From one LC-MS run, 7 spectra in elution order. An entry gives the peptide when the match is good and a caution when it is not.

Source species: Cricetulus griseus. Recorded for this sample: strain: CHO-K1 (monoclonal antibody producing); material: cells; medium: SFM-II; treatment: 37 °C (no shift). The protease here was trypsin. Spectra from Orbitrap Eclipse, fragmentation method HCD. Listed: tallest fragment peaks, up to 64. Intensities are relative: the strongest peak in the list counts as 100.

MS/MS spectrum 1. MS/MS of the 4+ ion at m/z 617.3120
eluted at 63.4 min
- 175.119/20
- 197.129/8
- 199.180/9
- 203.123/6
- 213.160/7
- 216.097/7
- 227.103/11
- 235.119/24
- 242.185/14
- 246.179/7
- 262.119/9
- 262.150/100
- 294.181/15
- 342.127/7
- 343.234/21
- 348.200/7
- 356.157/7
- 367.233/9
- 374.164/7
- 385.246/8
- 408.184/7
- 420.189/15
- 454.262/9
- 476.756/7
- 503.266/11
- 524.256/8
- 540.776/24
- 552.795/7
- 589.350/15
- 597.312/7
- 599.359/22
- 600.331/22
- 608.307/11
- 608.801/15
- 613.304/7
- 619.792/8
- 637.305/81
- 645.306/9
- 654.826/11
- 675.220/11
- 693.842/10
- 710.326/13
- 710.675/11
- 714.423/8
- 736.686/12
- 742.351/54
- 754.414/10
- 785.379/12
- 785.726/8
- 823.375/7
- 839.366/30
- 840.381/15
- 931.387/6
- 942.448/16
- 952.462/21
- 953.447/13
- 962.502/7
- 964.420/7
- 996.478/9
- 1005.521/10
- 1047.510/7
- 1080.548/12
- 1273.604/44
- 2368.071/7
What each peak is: 246.18 -> y2, 343.23 -> y3, 714.42 -> y6, 1047.51 -> y8, 524.26 -> y8++, 1273.60 -> y10, 637.31 -> y10++, 693.84 -> y11++, 742.35 -> y18+++, 242.19 -> b2, 197.13 -> b5+++, 1080.55 -> b9, 540.78 -> b9++, 597.31 -> b10++, 454.26 -> y4-NH3, 342.13 -> internal-PED, 348.20 -> internal-PHL, 675.22 -> internal-PEDW[Dioxidation]D, 710.33 -> internal-PHLM[Oxidation]SQ
Leading candidate: IKPHLM[Oxidation]SQELPEDW[Dioxidation]DKQPVK
Probability: 0.35

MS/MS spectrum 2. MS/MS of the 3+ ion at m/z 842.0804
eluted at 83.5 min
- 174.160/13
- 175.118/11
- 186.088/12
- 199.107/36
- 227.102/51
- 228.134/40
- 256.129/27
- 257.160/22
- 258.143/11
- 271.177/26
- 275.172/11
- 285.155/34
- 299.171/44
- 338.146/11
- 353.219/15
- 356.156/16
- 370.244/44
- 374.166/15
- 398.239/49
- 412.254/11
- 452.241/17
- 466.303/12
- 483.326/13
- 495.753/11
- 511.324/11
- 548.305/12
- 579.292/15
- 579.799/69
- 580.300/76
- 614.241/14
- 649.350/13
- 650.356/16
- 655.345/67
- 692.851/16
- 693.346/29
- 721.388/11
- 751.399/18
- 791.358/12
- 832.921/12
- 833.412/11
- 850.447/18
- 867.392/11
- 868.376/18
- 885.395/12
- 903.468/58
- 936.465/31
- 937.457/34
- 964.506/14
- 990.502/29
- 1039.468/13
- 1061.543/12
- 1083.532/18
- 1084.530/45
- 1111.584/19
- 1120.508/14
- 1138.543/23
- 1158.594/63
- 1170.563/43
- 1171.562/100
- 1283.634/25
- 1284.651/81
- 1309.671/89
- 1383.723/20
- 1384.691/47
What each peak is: 175.12 -> y1, 579.29 -> y5, 903.47 -> y8, 452.24 -> y8++, 990.50 -> y9, 495.75 -> y9++, 1061.54 -> y10, 1158.59 -> y11, 579.80 -> y11++, 1384.69 -> y13, 692.85 -> y13++, 885.40 -> b9, 1039.47 -> b11, 1138.54 -> b12, 867.39 -> b9-H2O, 868.38 -> b9-NH3, 256.13 -> internal-PAS, 614.24 -> internal-PENTGD, 580.30 -> y11++ 13C, 693.35 -> y13++ 13C
Leading candidate: LSPENTGDAPGVPEPASPNITMATR via the M+2 peak
Probability: 0.90
Explained intensity: 32% | Stretches of unproven order: L1-A9, P10-G11, P13-E14, P18-I20, T21-T24

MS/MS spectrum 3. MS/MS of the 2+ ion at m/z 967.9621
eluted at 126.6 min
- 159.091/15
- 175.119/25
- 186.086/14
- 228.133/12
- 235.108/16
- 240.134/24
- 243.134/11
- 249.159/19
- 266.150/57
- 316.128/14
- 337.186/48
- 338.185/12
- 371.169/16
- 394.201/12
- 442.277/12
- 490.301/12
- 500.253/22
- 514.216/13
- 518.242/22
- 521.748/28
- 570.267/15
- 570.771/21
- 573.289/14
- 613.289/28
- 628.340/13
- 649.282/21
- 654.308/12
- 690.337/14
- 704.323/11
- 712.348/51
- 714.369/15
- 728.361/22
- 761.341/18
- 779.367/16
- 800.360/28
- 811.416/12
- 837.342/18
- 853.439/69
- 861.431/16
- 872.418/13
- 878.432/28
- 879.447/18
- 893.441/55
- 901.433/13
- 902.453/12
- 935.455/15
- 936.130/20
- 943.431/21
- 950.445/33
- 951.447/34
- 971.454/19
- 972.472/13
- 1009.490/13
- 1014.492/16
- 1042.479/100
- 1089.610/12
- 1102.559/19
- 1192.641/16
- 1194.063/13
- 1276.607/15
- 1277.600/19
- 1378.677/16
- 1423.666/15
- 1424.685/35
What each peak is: 394.20 -> y3, 893.44 -> y8, 613.29 -> b6, 712.35 -> b7, 811.42 -> b8, 971.45 -> b9, 1042.48 -> b10, 1378.68 -> b14, 1014.49 -> a10, 240.13 -> internal-PAA, 266.15 -> internal-APP, 337.19 -> internal-APPA, 500.25 -> internal-PPAAY, 514.22 -> internal-PADTE
Leading candidate: VPADTEVVC[Carbamidomethyl]APPAAYIDF
Probability: 0.90
Explained intensity: 34% | Stretches of unproven order: V1-E6, P11-A14, I16-F18

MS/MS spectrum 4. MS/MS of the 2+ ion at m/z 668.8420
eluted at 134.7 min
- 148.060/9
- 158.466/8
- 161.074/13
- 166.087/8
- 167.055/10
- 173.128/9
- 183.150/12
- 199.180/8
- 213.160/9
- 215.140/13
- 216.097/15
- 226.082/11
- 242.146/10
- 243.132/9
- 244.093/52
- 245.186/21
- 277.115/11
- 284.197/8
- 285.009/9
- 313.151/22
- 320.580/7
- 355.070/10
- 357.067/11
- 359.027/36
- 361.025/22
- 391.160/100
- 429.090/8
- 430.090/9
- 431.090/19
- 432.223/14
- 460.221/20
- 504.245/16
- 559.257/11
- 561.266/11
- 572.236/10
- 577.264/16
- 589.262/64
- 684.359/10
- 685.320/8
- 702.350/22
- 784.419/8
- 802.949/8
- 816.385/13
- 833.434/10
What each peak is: 245.19 -> y2, 833.43 -> y7, 244.09 -> b2, 391.16 -> b3, 504.25 -> b4, 702.35 -> b6, 816.39 -> b7, 226.08 -> b2-H2O, 685.32 -> b6-NH3, 216.10 -> a2, 313.15 -> internal-PTN, 460.22 -> internal-PTNF, 589.26 -> internal-PTNFE
Leading candidate: NEFIPTNFEIL
Probability: 0.99
Explained intensity: 51% | Stretches of unproven order: N1-E2, P5-T6, F8-E9

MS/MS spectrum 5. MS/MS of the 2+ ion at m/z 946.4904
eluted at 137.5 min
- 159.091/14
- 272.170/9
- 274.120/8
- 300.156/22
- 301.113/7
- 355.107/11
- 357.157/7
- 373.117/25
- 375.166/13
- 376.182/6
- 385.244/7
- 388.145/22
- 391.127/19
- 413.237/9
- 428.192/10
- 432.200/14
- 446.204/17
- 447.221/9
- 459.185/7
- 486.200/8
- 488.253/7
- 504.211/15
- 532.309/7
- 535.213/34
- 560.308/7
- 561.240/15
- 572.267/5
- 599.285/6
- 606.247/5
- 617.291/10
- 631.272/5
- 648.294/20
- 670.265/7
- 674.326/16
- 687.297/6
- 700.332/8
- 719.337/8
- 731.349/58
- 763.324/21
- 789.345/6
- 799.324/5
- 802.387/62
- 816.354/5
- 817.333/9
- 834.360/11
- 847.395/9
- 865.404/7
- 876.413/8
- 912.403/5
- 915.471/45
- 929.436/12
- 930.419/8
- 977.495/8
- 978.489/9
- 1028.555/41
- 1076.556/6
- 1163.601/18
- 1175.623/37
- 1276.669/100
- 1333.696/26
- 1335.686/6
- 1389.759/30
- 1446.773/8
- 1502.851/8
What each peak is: 977.50 -> y9, 1076.56 -> y10, 1163.60 -> y11, 1276.67 -> y12, 1333.70 -> y13, 1446.77 -> y14, 375.17 -> b3, 446.20 -> b4, 357.16 -> b3-H2O, 428.19 -> b4-H2O, 300.16 -> internal-ADL, 159.09 -> W immonium
Leading candidate: TSWAIGLSVADLAESIMK
Probability: 0.90
Explained intensity: 25% | Stretches of unproven order: T1-W3, A10-K18

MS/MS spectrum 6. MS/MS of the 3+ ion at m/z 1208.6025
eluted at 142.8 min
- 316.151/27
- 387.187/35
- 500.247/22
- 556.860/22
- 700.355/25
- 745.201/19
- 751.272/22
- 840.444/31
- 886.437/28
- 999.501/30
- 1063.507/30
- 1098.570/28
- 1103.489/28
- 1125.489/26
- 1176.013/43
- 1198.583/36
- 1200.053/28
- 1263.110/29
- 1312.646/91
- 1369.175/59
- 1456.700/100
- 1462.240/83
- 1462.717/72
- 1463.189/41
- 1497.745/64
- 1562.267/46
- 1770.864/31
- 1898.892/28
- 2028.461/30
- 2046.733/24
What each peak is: 1456.70 -> y13, 1898.89 -> y17, 1198.58 -> y22++, 1263.11 -> y23++, 1312.65 -> y24++, 1369.18 -> y25++, 1462.24 -> y26++, 1497.75 -> y27++, 1562.27 -> y28++, 316.15 -> b3, 387.19 -> b4, 700.36 -> b7, 886.44 -> b8, 999.50 -> b9, 1098.57 -> b10, 500.25 -> internal-LEAW
Leading candidate: SLDALEAWIVEAEALLQAQDPTHSSDLSSIQER via the M+1 peak
Probability: 0.90
Explained intensity: 62% | Stretches of unproven order: S1-D3, A12-L16, Q17-D20, P21-R33

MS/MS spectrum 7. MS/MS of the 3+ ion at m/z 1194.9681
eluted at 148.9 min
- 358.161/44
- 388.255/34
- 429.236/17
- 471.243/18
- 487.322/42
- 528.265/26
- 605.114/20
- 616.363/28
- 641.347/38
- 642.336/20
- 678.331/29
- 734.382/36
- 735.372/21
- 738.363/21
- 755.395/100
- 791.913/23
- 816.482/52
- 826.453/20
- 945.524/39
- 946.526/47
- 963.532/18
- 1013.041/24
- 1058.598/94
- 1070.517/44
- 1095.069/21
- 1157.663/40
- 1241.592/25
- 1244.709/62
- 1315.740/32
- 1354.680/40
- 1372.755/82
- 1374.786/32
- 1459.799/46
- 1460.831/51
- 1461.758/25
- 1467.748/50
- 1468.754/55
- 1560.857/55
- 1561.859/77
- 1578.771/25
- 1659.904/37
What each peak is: 388.26 -> y3, 487.32 -> y4, 616.36 -> y5, 816.48 -> y7, 945.52 -> y8, 1058.60 -> y9, 1157.66 -> y10, 1244.71 -> y11, 1315.74 -> y12, 1372.76 -> y13, 1459.80 -> y14, 1560.86 -> y15, 1659.90 -> y16, 528.27 -> b5, 641.35 -> b6, 755.40 -> b7, 1241.59 -> b12, 1354.68 -> b13, 1467.75 -> b14, 738.36 -> b7-NH3, 358.16 -> internal-IED, 429.24 -> internal-SVLE, 471.24 -> internal-IIED, 1468.75 -> b14 13C, 1561.86 -> y15 13C
Leading candidate: LVEGEINPGQTCLIIEDVVTSGASVLETVEVLQK
Probability: 0.99
Explained intensity: 72% | Protein's organism: Cricetulus griseus | Stretches of unproven order: L1-E5, P8-C12, I15-V18, T28-V29, L32-K34